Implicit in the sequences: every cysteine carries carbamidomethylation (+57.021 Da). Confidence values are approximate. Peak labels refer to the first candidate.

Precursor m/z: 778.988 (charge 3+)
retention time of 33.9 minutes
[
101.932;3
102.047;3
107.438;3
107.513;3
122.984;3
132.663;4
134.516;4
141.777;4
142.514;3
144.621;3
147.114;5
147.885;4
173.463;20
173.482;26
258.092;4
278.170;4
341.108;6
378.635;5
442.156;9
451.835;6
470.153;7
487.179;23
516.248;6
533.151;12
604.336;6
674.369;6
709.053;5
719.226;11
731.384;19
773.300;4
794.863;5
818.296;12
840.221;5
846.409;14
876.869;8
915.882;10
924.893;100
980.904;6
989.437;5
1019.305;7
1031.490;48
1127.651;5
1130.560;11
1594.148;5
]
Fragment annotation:
y(1) 147.114
int PC 258.092
b(4)-NH3 341.108
b(5)-NH3 470.153
b(5) 487.179
y(10) 2+ 516.248
int PCCD 533.151
int PCCDW 719.226
y(7) 731.384
int PCCDWV 818.296
y(8) 846.409
y(16)-H2O 2+ 915.882
y(16) 2+ 924.893
y(17)-NH3 2+ 980.904
y(10) 1031.490
y(11) 1130.560
Peptide matches:
1. AGDNEPCCDWVGQDGAGHYVK 0.90
Modified residues: only the fixed ones; Formula: C97H139N29O35S2; Calculated mass: 2333.9430 Da; Bonds covered: 6 of 20; Taxon: Schizosaccharomyces japonicus; Neutral mass: 2333.942 Da; Stretches of unproven order: A1-E5, P6-W10, G12-Q13, G15-V20

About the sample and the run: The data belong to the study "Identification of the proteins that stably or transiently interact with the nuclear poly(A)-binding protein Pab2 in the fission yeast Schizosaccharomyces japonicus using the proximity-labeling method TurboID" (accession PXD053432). Source species: Schizosaccharomyces japonicus. Experimental condition: material: vegetative cells; genotype: parental strain (untagged); treatment: no bait (parental control); extract: streptavidin enrichment of biotinylated proteins. Proteins were subjected to digestion with trypsin. Instrument: Orbitrap Fusion; fragmentation: HCD.